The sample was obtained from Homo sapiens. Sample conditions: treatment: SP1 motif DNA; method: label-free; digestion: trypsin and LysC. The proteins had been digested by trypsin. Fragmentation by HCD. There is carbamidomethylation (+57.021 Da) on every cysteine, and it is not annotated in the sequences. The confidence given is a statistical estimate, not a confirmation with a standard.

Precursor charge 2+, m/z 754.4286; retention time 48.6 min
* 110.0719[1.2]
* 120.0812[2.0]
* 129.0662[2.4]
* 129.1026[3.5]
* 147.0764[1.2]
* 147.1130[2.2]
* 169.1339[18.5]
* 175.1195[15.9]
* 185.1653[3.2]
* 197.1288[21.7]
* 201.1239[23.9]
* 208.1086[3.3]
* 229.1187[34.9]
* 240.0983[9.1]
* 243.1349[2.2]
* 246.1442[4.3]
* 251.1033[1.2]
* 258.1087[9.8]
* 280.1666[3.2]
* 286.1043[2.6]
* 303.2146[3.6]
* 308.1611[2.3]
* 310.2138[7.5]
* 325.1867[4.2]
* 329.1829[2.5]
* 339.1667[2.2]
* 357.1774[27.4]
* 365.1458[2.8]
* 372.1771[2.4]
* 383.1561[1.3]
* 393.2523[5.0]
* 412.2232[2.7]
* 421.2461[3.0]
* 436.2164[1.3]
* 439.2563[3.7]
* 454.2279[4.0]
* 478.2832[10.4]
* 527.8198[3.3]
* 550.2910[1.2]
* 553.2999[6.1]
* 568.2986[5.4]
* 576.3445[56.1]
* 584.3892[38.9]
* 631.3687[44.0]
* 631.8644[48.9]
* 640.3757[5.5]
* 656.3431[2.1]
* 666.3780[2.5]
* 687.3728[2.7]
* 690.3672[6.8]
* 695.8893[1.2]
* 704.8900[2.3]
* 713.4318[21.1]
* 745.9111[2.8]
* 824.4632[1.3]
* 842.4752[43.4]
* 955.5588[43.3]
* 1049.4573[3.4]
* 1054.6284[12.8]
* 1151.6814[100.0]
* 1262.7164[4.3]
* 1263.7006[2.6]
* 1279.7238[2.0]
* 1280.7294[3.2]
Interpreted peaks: 169.1339 int(PV-CO) | 175.1195 y1 | 197.1288 int(PV) | 201.1239 a2 | 229.1187 b2 | 240.0983 int(EQ-H2O) | 243.1349 int(IE) | 258.1087 int(EQ) | 303.2146 y2 | 310.2138 int(PVI) | 325.1867 int(QPV) | 329.1829 a3 | 339.1667 b3-H2O | 357.1774 b3 | 372.1771 int(IEE) | 436.2164 b4-H2O | 439.2563 int(PVIE) | 454.2279 b4 | 478.2832 y8(2+) | 527.8198 y9(2+) | 553.2999 b5 | 568.2986 int(PVIEE) | 576.3445 y10(2+) | 584.3892 y5 | 631.3687 y11-H2O(2+) | 631.8644 y11-NH3(2+) | 640.3757 y11(2+) | 666.3780 b6 | 695.8893 y12-H2O(2+) | 704.8900 y12(2+) | 713.4318 y6 | 745.9111 parent-NH3(2+) | 824.4632 y7-H2O | 842.4752 y7 | 955.5588 y8 | 1054.6284 y9 | 1151.6814 y10 | 1262.7164 y11-NH3
First choice: VEQPVIEEPALKR
Conf.: 99%
Runners-up: n/a
Modifications: none
Formula: C67H114N18O21
Precursor mass error: +1.4 ppm
Share of listed intensity explained: 90%
Cleavages seen: 10 of 12
Species: Homo sapiens
Order not fixed by the main ion series: P9-L11